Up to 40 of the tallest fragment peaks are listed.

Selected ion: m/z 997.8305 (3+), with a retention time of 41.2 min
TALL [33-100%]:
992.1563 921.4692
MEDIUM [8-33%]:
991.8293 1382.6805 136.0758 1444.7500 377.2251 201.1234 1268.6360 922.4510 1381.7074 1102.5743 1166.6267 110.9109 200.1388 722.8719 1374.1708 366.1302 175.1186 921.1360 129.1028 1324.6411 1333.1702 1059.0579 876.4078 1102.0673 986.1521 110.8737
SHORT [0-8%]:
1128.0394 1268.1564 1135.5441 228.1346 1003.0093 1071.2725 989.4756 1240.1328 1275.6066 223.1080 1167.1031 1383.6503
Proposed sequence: QVTIENATESDRIFSMLMGDEVPPRR
Estimated probability: 0.60
Neutral mass: 2990.470 Da
Peak labels: [(175.1186, "y1"), (200.1388, "a2"), (228.1346, "b2"), (377.2251, "y6^2"), (991.8293, "p-H2O^3"), (992.1563, "p-NH3^3"), (1275.6066, "y22^2"), (1374.1708, "y24-NH3^2"), (1382.6805, "y24^2")]

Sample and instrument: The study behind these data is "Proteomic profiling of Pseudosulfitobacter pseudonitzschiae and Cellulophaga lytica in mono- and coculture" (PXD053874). The study's record names Cellulophaga lytica and Pseudosulfitobacter pseudonitzschiae. The sample: material: cells from agar colonies; medium: RMAR agar (1.2% agar). Cleaved with trypsin. MS/MS on Orbitrap Exploris 480, fragmentation by HCD.